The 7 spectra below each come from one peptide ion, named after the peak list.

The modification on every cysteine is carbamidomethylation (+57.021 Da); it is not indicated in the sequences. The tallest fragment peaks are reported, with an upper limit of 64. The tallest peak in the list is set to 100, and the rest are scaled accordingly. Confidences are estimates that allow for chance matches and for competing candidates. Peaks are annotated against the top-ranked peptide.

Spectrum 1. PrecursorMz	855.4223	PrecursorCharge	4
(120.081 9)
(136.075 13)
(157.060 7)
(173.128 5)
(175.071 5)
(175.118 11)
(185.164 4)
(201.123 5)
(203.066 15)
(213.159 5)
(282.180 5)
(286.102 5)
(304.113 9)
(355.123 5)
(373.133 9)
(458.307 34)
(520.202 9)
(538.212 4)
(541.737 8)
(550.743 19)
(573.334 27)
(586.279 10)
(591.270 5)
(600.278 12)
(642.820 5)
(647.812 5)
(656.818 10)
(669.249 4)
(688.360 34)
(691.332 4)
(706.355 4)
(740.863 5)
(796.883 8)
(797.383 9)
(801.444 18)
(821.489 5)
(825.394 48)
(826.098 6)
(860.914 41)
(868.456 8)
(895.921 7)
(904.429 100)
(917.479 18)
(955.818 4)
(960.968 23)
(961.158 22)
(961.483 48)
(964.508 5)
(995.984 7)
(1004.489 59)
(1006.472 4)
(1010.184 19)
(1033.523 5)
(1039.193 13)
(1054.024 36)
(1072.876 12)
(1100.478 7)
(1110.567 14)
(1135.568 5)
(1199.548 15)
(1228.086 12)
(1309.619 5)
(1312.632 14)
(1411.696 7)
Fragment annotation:
- y1, 175.118
- y4, 458.307
- y5, 573.334
- y6, 688.360
- y7, 801.444
- y8, 964.508
- y10, 1135.568
- y14^2, 796.883
- y15^2, 825.394
- y16^2, 860.914
- y17^2, 904.429
- y18^2, 960.968
- y19^2, 1004.489
- y20^2, 1054.024
- y21^2, 1110.567
- y24^3, 868.456
- y25^3, 917.479
- y26^3, 961.158
- y27^3, 1010.184
- y28^3, 1039.193
- y29^3, 1072.876
- b2, 203.066
- b3, 304.113
- b5, 538.212
- b6, 669.249
- b9, 1100.478
- b9^2, 550.743
- b10, 1199.548
- b10^2, 600.278
- b11, 1312.632
- b11^2, 656.818
- b12, 1411.696
- b12^2, 706.355
- b23^2, 1228.086
- b24^2, 1309.619
- y17-NH3^2, 895.921
- y19-NH3^2, 995.984
- b3-H2O, 286.102
- b4-H2O, 373.133
- b5-H2O, 520.202
- b9-H2O^2, 541.737
- b10-H2O^2, 591.270
- b11-H2O^2, 647.812
- b13-H2O^2, 740.863
- a2, 175.071
- int(SL-CO), 173.128
- int(VL-CO), 185.164
- int(SL), 201.123
- int(VL), 213.159
- Imm-F, 120.081
- Imm-Y, 136.075
- y14^2 13C, 797.383
Potential peptides:
1) SDTSFMFQRVLVSLSAGGRDEGNYLDDALVR: firm
Modified residues: none; Formula: C147H232N42O50S; Bond coverage: 22 of 30; Source protein: Annexin A4 (ANXA4, P09525)

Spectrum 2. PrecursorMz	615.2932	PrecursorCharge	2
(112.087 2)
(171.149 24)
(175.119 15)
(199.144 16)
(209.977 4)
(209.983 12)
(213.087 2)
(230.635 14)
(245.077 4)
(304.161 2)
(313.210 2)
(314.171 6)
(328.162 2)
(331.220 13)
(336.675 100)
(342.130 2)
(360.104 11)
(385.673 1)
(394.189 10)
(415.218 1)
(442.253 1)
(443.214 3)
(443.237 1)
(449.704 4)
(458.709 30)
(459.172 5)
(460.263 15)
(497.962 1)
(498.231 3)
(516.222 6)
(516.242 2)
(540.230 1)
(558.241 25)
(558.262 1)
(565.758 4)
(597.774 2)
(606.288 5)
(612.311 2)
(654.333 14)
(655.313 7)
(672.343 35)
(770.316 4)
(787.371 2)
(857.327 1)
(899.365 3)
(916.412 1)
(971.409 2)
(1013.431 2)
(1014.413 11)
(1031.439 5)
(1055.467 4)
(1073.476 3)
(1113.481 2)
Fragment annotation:
- y1, 175.119
- y2, 331.220
- y3, 460.263
- y5, 672.343
- y5^2, 336.675
- y6, 787.371
- y6^2, 394.189
- y7, 916.412
- y7^2, 458.709
- y8, 1031.439
- y8^2, 516.222
- y9^2, 565.758
- b2, 199.144
- b3, 314.171
- b4, 443.214
- b5, 558.241
- b7, 770.316
- b8, 899.365
- b9, 1055.467
- y2-H2O, 313.210
- y3-H2O, 442.253
- y3-NH3, 443.237
- y4-NH3, 558.262
- y5-H2O, 654.333
- y5-NH3, 655.313
- y5-NH3^2, 328.162
- y6-NH3^2, 385.673
- y7-H2O^2, 449.704
- y8-H2O, 1013.431
- y8-NH3, 1014.413
- y9-NH3, 1113.481
- b5-H2O, 540.230
- a2, 171.149
- a4, 415.218
- parent-H2O^2, 606.288
- int(DP), 213.087
- int(DE), 245.077
- int(EDP), 342.130
- int(DED), 360.104
- int(VDED), 459.172
- int(PDER), 498.231
- Imm-R-NH3, 112.087
Potential peptides:
1) VVDEDPDERR: firm
Modified residues: none; Formula: C49H80N16O21; Bond coverage: 8 of 9; Source protein: Cyclic AMP-responsive element-binding protein 5 (CREB5, Q02930)

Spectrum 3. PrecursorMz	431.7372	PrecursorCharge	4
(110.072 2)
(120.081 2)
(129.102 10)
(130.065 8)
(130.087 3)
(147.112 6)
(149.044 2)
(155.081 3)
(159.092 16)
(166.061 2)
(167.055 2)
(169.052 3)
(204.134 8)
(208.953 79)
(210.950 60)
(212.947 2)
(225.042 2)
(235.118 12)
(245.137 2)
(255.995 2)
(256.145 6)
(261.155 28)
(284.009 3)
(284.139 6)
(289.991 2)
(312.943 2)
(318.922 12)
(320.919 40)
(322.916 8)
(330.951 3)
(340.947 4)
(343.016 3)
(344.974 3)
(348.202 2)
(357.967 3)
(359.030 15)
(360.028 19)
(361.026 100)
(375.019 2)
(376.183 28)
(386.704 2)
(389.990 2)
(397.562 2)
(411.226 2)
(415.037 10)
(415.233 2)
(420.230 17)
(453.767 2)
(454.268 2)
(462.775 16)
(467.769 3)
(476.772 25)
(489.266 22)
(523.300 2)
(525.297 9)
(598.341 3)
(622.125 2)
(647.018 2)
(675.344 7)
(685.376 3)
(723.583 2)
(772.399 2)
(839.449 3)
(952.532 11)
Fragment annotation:
- y1, 147.112
- y2, 204.134
- y3, 261.155
- y4, 376.183
- y5, 489.266
- y5^2, 245.137
- y6, 675.344
- y7, 772.399
- y7^2, 386.704
- b2, 235.118
- b3, 348.202
- b5, 598.341
- b6, 685.376
- b8, 839.449
- b8^2, 420.230
- b9, 952.532
- b9^2, 476.772
- b10^2, 525.297
- y1-H2O, 129.102
- y1-NH3, 130.087
- b8-H2O^2, 411.226
- b9-H2O^2, 467.769
- Imm-H, 110.072
- Imm-W, 159.092
Potential peptides:
1) PHLLHSPGLPWLDGGK: firm
Modified residues: none; Formula: C81H122N22O20; Bond coverage: 12 of 15; Source protein: Endothelial transcription factor GATA-2 (GATA2, P23769)

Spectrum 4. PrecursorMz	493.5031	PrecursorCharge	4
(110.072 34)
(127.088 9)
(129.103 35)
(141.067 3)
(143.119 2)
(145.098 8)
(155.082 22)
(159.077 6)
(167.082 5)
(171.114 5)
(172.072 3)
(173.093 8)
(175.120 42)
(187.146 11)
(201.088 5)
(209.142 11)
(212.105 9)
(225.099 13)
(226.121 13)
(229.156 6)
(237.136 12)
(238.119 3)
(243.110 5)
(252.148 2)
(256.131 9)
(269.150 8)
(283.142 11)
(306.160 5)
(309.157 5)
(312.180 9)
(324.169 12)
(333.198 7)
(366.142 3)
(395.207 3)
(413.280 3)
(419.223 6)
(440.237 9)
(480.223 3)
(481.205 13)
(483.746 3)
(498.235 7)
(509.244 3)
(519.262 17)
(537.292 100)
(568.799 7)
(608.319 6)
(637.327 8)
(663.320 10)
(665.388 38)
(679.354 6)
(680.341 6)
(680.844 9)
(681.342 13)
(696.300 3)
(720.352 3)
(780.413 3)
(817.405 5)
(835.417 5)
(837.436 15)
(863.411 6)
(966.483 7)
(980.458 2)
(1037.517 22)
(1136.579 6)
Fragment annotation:
- y1, 175.120
- y2, 312.180
- y3, 440.237
- y4, 537.292
- y4^2, 269.150
- y5, 665.388
- y5^2, 333.198
- y6, 780.413
- y7, 837.436
- y7^2, 419.223
- y8, 966.483
- y8^2, 483.746
- y9, 1037.517
- y9^2, 519.262
- y10, 1136.579
- y10^2, 568.799
- y11^2, 637.327
- y12^2, 680.844
- b2, 155.082
- b3, 256.131
- b6, 498.235
- b9, 835.417
- b3-H2O, 238.119
- b4-H2O, 309.157
- b6-H2O, 480.223
- b6-NH3, 481.205
- b8-H2O, 680.341
- b9-H2O, 817.405
- a2, 127.088
- int(GT-H2O), 141.067
- int(VA-CO), 143.119
- int(TA-CO), 145.098
- int(GT), 159.077
- int(VA), 171.114
- int(GN), 172.072
- int(TA), 173.093
- int(AE), 201.088
- int(HV-CO), 209.142
- int(SH), 225.099
- int(PQ), 226.121
- int(HV), 237.136
- int(AGN), 243.110
- int(SHV-H2O), 306.160
- int(SHV), 324.169
- int(SHVA), 395.207
- Imm-H, 110.072
- y12^2 13C, 681.342
Potential peptides:
1) PGTAGNISHVAEGDKPQHR: firm
Modified residues: none; Formula: C82H131N29O28; Bond coverage: 15 of 18; Source protein: Transmembrane protein 108 (TMEM108, Q6UXF1)

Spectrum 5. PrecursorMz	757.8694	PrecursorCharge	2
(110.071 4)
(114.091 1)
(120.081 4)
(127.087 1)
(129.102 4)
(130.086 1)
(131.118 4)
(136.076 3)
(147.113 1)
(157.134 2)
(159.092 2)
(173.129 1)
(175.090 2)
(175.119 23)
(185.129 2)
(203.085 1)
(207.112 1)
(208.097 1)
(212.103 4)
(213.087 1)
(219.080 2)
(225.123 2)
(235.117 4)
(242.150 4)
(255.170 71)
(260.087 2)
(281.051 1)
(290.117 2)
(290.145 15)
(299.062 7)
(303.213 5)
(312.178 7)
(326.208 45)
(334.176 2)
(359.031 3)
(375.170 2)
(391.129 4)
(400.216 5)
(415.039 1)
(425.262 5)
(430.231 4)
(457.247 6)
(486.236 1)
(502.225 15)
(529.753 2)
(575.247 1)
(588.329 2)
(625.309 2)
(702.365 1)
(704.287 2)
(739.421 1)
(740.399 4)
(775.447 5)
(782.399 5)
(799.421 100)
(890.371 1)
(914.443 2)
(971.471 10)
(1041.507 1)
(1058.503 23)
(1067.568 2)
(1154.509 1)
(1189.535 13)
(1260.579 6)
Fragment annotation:
- y1, 175.119
- y2, 312.178
- y3, 425.262
- y4, 588.329
- y5, 702.365
- y6, 799.421
- y6^2, 400.216
- y7, 914.443
- y8, 971.471
- y8^2, 486.236
- y9, 1058.503
- y9^2, 529.753
- y10, 1189.535
- y11, 1260.579
- b2, 255.170
- b3, 326.208
- b4, 457.247
- y6-NH3, 782.399
- a1, 114.091
- int(LA-CO), 157.134
- int(AM-CO), 175.090
- int(LA), 185.129
- int(AM), 203.085
- int(PN), 212.103
- int(DP), 213.087
- int(MS), 219.080
- int(SGD), 260.087
- int(AMS), 290.117
- int(MSGD), 391.129
- int(PNYLH), 625.309
- Imm-H, 110.071
- Imm-Y, 136.076
Potential peptides:
1) [+42.0106]-VLAMSGDPNYLHR: good
Modified residues: acetylation on the N-terminus; Formula: C66H103N19O20S; Bond coverage: 11 of 12; Source protein: Serine/threonine-protein phosphatase 2A 65 kDa regulatory subunit A alpha isoform (PPP2R1A, P30153)

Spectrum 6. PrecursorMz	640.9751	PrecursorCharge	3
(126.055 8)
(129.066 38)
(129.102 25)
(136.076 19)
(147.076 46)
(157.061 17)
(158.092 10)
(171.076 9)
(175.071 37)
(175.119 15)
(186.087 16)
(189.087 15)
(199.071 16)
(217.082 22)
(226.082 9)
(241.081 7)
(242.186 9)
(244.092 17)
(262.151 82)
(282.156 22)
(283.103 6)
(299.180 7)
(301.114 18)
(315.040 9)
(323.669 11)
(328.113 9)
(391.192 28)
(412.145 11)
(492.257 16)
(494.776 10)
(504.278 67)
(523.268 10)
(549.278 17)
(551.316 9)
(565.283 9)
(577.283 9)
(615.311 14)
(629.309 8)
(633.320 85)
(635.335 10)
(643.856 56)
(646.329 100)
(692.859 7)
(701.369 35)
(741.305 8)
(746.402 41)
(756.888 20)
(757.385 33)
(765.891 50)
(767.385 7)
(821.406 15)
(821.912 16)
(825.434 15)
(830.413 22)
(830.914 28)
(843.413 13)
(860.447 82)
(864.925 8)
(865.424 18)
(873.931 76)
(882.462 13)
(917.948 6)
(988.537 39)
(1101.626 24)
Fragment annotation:
- y1, 175.119
- y2, 262.151
- y3, 391.192
- y4, 504.278
- y5, 633.320
- y6, 746.402
- y7, 860.447
- y8, 988.537
- y8^2, 494.776
- y9, 1101.626
- y9^2, 551.316
- y11^2, 643.856
- y12^2, 701.369
- y13^2, 765.891
- y14^2, 830.413
- y15^2, 873.931
- b2, 175.071
- y1-NH3, 158.092
- y5-H2O, 615.311
- y7-NH3, 843.413
- y12-NH3^2, 692.859
- y13-H2O^2, 756.888
- y13-NH3^2, 757.385
- y14-H2O^2, 821.406
- y15-H2O^2, 864.925
- b2-H2O, 157.061
- b3-H2O, 244.092
- a2, 147.076
- int(GQ), 186.087
- int(SE-CO), 189.087
- int(SE-H2O), 199.071
- int(SE), 217.082
- int(LK), 242.186
- int(DGQ), 301.114
- y14-H2O^2 13C, 821.912
- y14^2 13C, 830.914
Potential peptides:
1) SSSEEDGQLKNIEIESR: firm
Modified residues: none; Formula: C77H129N23O34; Bond coverage: 14 of 16; Source protein: Dentin matrix acidic phosphoprotein 1 (DMP1, Q13316)

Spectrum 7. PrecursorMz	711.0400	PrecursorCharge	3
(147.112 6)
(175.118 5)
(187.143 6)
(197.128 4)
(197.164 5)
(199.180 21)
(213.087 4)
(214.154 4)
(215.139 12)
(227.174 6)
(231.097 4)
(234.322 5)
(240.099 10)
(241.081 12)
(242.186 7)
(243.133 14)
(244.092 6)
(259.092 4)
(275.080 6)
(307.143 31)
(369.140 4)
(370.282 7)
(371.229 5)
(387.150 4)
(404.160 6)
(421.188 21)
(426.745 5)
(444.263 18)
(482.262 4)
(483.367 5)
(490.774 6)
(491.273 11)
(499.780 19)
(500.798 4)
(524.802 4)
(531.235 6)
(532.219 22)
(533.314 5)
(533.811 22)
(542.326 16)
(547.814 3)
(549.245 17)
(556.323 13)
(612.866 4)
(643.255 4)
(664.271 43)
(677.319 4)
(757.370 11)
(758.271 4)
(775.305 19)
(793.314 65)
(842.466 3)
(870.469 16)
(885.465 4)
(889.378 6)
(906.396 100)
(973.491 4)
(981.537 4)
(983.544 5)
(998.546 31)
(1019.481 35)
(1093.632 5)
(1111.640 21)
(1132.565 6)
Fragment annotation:
- y1, 147.112
- y2, 307.143
- y3, 421.188
- y4, 549.245
- y5, 664.271
- y6, 793.314
- y7, 906.396
- y8, 1019.481
- y9, 1132.565
- b2, 242.186
- b3, 370.282
- b4, 483.367
- b6^2, 371.229
- b8, 998.546
- b8^2, 499.780
- b9, 1111.640
- b9^2, 556.323
- b10^2, 612.866
- y3-NH3, 404.160
- y4-H2O, 531.235
- y4-NH3, 532.219
- y6-H2O, 775.305
- y7-NH3, 889.378
- b7-H2O^2, 426.745
- b8-NH3, 981.537
- b8-H2O^2, 490.774
- b9-H2O, 1093.632
- b9-NH3^2, 547.814
- int(II-CO), 199.180
- int(LE-CO), 215.139
- int(II), 227.174
- int(EE-CO), 231.097
- int(EE-H2O), 241.081
- int(LE), 243.133
- int(DQ), 244.092
- int(EE), 259.092
- int(NC), 275.080
- int(EEQ-H2O), 369.140
- int(EEQ), 387.150
- b8-H2O^2 13C, 491.273
Potential peptides:
1) LKKLEEEQIILEDQNCK as its M+1 isotope: good
Modified residues: only the fixed ones; Formula: C91H156N24O32S; Bond coverage: 13 of 16; Source protein: Myosin-9 (MYH9, P35579)

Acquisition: The sample was prepared from Homo sapiens. The protein sample was treated with trypsin for digestion. Dissociation method: HCD.